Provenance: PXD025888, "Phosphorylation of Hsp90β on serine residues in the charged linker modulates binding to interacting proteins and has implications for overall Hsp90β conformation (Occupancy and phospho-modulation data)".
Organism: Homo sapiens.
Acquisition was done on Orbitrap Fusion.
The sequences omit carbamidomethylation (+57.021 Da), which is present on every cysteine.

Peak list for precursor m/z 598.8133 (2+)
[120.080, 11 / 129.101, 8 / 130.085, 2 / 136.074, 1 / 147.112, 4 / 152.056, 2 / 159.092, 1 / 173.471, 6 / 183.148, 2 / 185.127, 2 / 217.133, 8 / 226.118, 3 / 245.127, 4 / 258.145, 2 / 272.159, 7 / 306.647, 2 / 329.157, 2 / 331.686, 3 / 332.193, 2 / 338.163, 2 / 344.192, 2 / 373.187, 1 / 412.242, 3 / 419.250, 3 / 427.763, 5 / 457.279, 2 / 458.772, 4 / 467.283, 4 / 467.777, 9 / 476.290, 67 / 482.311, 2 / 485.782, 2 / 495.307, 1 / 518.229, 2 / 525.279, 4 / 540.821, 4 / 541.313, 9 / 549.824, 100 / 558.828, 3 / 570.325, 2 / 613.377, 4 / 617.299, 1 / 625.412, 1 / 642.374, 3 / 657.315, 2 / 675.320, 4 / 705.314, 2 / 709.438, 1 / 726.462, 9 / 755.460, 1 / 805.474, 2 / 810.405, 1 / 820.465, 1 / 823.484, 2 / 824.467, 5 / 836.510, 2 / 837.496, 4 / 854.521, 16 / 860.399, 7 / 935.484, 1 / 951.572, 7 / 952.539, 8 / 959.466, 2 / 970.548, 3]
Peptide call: FPQLRLS(+79.97)QK
Match confidence: confident
PTMs: phosphorylation on S7; Molecular formula: C51H86N15O16P; Precursor mass error: +0.5 ppm; Matched intensity: 70%; Observed mass: 1195.612 Da; Order not fixed by the main ion series: L4-R5, S7-Q8
Annotated peaks:
y1	147.112
y8^2	525.279
b2	245.127
b3	373.187
b5	642.374
b6	755.460
y1-18	129.101
y1-17	130.085
y2-17	258.145
y3-98	344.192
y4-98	457.279
y5-98	613.377
y6-98	726.462
y7-98	854.521
y7-17	935.484
y7-98^2	427.763
y8-98	951.572
y8-98^2	476.290
b8-98	952.539
a2	217.133
precursor-98^2	549.824
internal PQ	226.118
internal PQLR	495.307
imm F	120.080